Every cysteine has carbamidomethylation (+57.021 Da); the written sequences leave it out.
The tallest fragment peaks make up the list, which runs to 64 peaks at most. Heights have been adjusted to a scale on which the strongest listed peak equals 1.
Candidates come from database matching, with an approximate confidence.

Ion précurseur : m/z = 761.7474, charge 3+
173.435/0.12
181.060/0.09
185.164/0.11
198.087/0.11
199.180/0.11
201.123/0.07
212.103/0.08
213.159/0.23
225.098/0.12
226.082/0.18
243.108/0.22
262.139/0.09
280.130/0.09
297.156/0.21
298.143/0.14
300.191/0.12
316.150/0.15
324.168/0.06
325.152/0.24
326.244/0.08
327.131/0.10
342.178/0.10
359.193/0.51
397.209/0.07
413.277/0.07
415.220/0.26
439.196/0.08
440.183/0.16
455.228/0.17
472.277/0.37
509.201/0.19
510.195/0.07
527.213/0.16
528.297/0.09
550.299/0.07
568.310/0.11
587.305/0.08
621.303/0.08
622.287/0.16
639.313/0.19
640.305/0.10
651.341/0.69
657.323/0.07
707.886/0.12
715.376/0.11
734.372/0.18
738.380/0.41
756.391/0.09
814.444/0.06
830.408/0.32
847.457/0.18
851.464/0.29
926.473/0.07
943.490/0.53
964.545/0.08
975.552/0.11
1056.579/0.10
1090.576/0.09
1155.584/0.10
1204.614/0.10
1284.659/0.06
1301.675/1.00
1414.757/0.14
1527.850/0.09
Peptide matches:
1. QNVDSLVIIPNDKLFDLPDK - 0.99
Modifications: none
Formula: C103H167N25O33
Calculated monoisotopic mass: 2282.2158 Da
Share of listed intensity explained: 73%
Protein: Cell division protein FtsZ (ftsZ, D5RBA6)
Protein positions: 153-172
Organism: Fusobacterium nucleatum
Observed mass: 2282.220 Da
Peak labels: 262.139 y2+, 359.193 y3+, 472.277 y4+, 587.305 y5+, 734.372 y6+, 847.457 y7+, 975.552 y8+, 1090.576 y9+, 1204.614 y10+, 1301.675 y11+, 651.341 y11++, 1414.757 y12+, 707.886 y12++, 1527.850 y13+, 243.108 b2+, 342.178 b3+, 657.323 b6+, 756.391 b7+, 1284.659 y11-NH3+, 225.098 b2-H2O+, 226.082 b2-NH3+, 324.168 b3-H2O+, 325.152 b3-NH3+, 439.196 b4-H2O+, 440.183 b4-NH3+, 527.213 b5-NH3+, 639.313 b6-H2O+, 738.380 b7-H2O+, 851.464 b8-H2O+, 964.545 b9-H2O+, 185.164 internal LV-CO, 201.123 internal SL, 212.103 internal PN, 213.159 internal LV, 300.191 internal SLV, 316.150 internal DSL, 326.244 internal LVI, 327.131 internal PND, 413.277 internal SLVI, 415.220 internal VDSL, 455.228 internal PNDK, 568.310 internal PNDKL, 715.376 internal PNDKLF

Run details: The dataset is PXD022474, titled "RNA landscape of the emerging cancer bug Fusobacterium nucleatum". Sample species: Fusobacterium nucleatum subsp. nucleatum ATCC 23726. Sample details: strain: ATCC 23726. Enzyme: trypsin. Peptides were fragmented with HCD and the spectra were recorded on Orbitrap Fusion.